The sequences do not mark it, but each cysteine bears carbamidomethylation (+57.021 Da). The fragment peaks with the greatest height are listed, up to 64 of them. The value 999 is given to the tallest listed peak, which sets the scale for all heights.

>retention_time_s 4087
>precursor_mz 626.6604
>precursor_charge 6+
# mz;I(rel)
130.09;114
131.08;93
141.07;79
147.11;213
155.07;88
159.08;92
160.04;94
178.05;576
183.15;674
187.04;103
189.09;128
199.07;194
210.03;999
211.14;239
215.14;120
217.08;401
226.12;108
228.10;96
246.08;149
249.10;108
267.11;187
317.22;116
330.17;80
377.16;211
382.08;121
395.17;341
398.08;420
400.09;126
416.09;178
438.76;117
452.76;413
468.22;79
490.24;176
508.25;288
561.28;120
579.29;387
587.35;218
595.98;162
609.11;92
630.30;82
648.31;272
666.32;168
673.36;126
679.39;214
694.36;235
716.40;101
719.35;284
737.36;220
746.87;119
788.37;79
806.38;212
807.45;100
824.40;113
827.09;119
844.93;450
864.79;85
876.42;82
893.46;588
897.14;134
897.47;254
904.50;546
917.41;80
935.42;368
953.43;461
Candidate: EHQLASASELPLGSRPAPQPPVPRPEHCEGAAAGLK
Conf.: 0.99
Theoretical neutral mass: 3753.9009 Da
Share of listed intensity explained: 63%
Bond coverage: 19 of 35
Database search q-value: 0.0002
Protein match: Protein ZNRD2 (ZNRD2, O60232)
Precursor neutral mass: 3753.919 Da
Order taken from the database: E1-H2, G13-Q19, P21-V22, P23-H27, G30-A33, G34-L35
Annotated peaks: {"183.15": "int(LP-28)", "893.46": "y17(2+)", "953.43": "b9", "844.93": "y16(2+)", "217.08": "int(SE)", "579.29": "b5", "935.42": "b9-18", "395.17": "b3", "508.25": "b4", "719.35": "b7-18", "648.31": "b6-18", "897.47": "y26(3+)+i", "211.14": "int(LP)", "737.36": "b7", "587.35": "y7", "147.11": "y1", "806.38": "b8-18", "377.16": "b3-18", "199.07": "int(SE-18)", "267.11": "b2", "490.24": "b4-18", "666.32": "b6", "595.98": "y17(3+)", "897.14": "y26(3+)", "189.09": "int(SE-28)", "561.28": "b5-18", "827.09": "y24(3+)", "746.87": "y14(2+)", "317.22": "y3", "130.09": "y1-17", "824.40": "b8", "226.12": "int(PQ)", "249.10": "b2-18", "716.40": "y8", "131.08": "int(AS-28)", "159.08": "int(AS)", "864.79": "y25(3+)", "876.42": "y9", "330.17": "int(SEL)", "468.22": "b9-18(2+)", "141.07": "int(AS-18)"}

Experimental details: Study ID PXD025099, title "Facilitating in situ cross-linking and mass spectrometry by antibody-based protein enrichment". Material from Homo sapiens was analysed. Recorded for this sample: material: cells; treatment: in situ cross-linking with DSS; extract: anti-CCT antibody immunoprecipitation. The protease here was trypsin. Measured on Q Exactive HF (HCD).